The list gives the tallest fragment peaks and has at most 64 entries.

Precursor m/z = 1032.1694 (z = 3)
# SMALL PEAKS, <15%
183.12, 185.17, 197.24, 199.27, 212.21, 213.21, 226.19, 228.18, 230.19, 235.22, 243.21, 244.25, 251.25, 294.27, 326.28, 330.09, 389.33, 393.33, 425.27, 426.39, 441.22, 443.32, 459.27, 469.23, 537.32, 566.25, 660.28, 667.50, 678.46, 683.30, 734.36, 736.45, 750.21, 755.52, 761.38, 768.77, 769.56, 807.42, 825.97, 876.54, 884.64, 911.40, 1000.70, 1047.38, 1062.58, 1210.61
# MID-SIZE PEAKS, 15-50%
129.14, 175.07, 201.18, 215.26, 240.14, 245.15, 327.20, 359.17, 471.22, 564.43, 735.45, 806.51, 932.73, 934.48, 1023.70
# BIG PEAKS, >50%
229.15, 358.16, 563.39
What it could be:
* IDEITTDVDKTPHAWYFQQAGN(+0.98)GIFAR, probability 95%
Modified residues: deamidation on N22
Elemental formula: C140H204N36O44
Theoretical neutral mass: 3093.4832 Da
Precursor mass error: +1.0 ppm
Bond coverage: 13 of 26
Measured neutral mass: 3093.486 Da
Order not fixed by the main ion series: I1-D2, T5-D9, K10-T11, P12-F17, G23-I24, F25-A26
Annotation:
b3	358.16
y5	563.39
b2	229.15
y7	735.45
y5 13C	564.43
y1	175.07
y8	806.51
y9	934.48
b3 13C	359.17
y16++	932.73
b4	471.22
a2	201.18
y8 13C	807.42
y3++	197.24
y3	393.33
y7 13C	736.45
a3	330.09
y6	678.46
y10	1062.58
y2-H2O	228.18
y18++	1047.38

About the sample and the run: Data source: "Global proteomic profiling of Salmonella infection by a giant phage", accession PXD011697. Recorded for this sample: organism: Salmonella enterica serovar Typhimurium; material: cells; medium: M9CA medium with glucose. For digestion, trypsin was used. MS/MS acquired on Orbitrap Fusion Lumos. Fragment masses are of low resolution, good to about 0.5 m/z.